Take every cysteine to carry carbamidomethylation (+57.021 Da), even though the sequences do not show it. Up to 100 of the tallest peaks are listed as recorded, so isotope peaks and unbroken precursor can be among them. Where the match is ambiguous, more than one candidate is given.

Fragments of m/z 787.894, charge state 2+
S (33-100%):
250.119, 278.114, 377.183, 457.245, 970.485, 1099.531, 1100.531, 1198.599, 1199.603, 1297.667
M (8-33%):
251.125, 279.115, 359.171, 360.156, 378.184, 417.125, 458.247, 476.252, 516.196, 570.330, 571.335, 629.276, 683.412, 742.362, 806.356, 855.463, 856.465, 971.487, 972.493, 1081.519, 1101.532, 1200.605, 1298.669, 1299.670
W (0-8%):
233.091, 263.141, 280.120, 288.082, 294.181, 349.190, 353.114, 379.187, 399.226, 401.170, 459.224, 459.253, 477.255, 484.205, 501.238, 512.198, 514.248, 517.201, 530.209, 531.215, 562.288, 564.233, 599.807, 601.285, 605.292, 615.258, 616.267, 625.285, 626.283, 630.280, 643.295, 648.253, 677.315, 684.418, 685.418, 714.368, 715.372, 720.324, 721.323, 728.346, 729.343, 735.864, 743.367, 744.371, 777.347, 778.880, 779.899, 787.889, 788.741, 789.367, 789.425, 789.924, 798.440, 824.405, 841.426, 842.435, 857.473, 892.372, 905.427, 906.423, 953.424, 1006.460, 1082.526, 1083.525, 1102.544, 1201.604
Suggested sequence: NYVVEDGDIIYFK (confidence 99%)
Modifications: none | Elemental formula: C74H107N15O23 | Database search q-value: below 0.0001 | Observed mass: 1573.773 Da | Order taken from the database: N1-Y2, F12-K13
Assignments:
b3	377.183
a2	250.119
y10	1198.599
b10-H2O	1100.531
y9	1099.531
b2	278.114
y10 M+1	1199.603
y3	457.245
y8	970.485
y11	1297.667
y7	855.463
y11 M+1	1298.669
y8 M+1	971.487
y4	570.330
y10 M+2	1200.605
b3 M+1	378.184
y5	683.412
y3 M+1	458.247
b4	476.252
b10-H2O M+1	1101.532
y7 M+1	856.465
y11 M+2	1299.670
b3-H2O	359.171
a2 M+1	251.125
y8 M+2	972.493
b2 M+1	279.115
y9-H2O	1081.519
b3-NH3	360.156
y4 M+1	571.335
internal EDGD	417.125
y5 M+1	684.418
y10 M+3	1201.604
b8	892.372
y7 M+2	857.473
a3	349.190
y2	294.181
internal VEDG	401.170
y6	798.440
precursor^2+	787.889
b10-H2O M+2	1102.544
b5	605.292
b4-NH3	459.224
y9-H2O M+1	1082.526
b3 M+2	379.187
b6	720.324
y10^2+	599.807
internal YV	263.141
y3 M+2	459.253
precursor-H2O^2+	778.880
y5 M+2	685.418
internal DGD	288.082
b2 M+2	280.120
y9-H2O M+2	1083.525
b4 M+1	477.255
internal GDII	399.226
b6 M+1	721.323
b7	777.347

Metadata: The analysed material came from Adineta vaga. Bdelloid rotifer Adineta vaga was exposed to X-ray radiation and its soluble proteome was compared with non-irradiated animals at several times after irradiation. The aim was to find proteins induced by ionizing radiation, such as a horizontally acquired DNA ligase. Experimental condition: material: whole animal soluble protein extract. Proteolysis was carried out with trypsin. The instrument was timsTOF Pro.